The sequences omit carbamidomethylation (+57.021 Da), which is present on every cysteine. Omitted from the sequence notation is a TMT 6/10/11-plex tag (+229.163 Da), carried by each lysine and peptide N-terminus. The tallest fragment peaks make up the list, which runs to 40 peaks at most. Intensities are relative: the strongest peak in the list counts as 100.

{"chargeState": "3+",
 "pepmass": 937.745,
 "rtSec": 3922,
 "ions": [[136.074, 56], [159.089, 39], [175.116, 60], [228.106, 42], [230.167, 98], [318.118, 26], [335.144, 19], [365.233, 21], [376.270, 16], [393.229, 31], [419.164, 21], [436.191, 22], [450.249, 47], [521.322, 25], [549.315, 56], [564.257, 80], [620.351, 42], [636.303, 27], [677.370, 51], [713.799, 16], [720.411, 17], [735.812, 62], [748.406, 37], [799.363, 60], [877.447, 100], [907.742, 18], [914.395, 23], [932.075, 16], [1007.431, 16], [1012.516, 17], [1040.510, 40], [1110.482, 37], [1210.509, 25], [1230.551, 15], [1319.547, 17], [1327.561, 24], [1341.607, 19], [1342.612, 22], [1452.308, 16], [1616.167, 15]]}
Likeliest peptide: YGVAGAEYWDNNDGRDYSLTCR
Reliability: secure, 99%
Alternative assignments: none
Modified residues: only the fixed ones | Elemental formula: C118[13C]4H176N33[15N]O41S | Matched intensity: 84% | Bond coverage: 16 of 21 | Species: Mus musculus | Neutral mass: 2810.213 Da
Annotation:
m/z 136.074: Y immonium
m/z 159.089: W immonium
m/z 175.116: y1
m/z 230.167: whole tag
m/z 318.118: y2-NH3
m/z 335.144: y2
m/z 365.233: a1
m/z 393.229: b1
m/z 419.164: y3-NH3
m/z 436.191: y3
m/z 450.249: b2
m/z 521.322: a3
m/z 549.315: b3
m/z 564.257: y9 2+
m/z 620.351: b4
m/z 636.303: y5
m/z 677.370: b5
m/z 720.411: a6
m/z 735.812: y12 2+
m/z 748.406: b6
m/z 799.363: y6
m/z 877.447: b7
m/z 914.395: y7
m/z 932.075: precursor-NH3 3+
m/z 1012.516: a8
m/z 1040.510: b8
m/z 1110.482: y9-NH3
m/z 1341.607: b10
m/z 1342.612: b10 iso1

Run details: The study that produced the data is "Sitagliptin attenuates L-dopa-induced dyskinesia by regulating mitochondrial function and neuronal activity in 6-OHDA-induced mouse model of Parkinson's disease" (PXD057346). The biological material was derived from Mus musculus. Sample conditions: run type: fraction series; material: striatum; mixed conditions: vehicle + L-dopa and sitagliptin + L-dopa; fraction: fraction 11. Proteins were digested with trypsin. Tandem mass spectra were obtained on Orbitrap Exploris 240 by means of HCD fragmentation.